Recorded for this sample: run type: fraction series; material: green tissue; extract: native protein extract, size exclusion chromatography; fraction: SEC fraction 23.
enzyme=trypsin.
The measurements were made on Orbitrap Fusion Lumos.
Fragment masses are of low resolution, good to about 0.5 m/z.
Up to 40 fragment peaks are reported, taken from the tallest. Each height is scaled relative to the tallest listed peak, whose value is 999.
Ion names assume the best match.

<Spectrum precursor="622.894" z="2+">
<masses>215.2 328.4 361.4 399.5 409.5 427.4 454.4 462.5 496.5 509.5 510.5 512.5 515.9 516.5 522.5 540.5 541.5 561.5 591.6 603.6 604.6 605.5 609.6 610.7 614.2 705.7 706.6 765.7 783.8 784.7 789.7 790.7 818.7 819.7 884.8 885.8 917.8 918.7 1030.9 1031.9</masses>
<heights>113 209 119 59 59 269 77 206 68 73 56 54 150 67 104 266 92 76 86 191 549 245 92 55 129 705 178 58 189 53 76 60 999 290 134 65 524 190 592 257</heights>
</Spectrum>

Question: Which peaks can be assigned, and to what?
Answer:
ion	m/z
b2	215.2
b3	328.4
y3	361.4
a4	399.5
b4-H2O	409.5
b4	427.4
y4	462.5
a5	512.5
y10++	515.9
b5-H2O	522.5
b5	540.5
b5 13C	541.5
y5	561.5
b6-H2O	609.6
parent-H2O++	614.2
y7	705.7
y7 13C	706.6
b8-H2O	765.7
b8	783.8
b8 13C	784.7
y8	818.7
y8 13C	819.7
b9	884.8
b9 13C	885.8
y9	917.8
y9 13C	918.7
y10	1030.9
y10 13C	1031.9

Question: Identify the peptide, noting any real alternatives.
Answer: TLLVLSGVTTLK (secure)

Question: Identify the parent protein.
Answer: phosphoglycolate phosphatase (SELMODRAFT_272252, D8T988), residues 322 to 333 (shared; other genes: 1).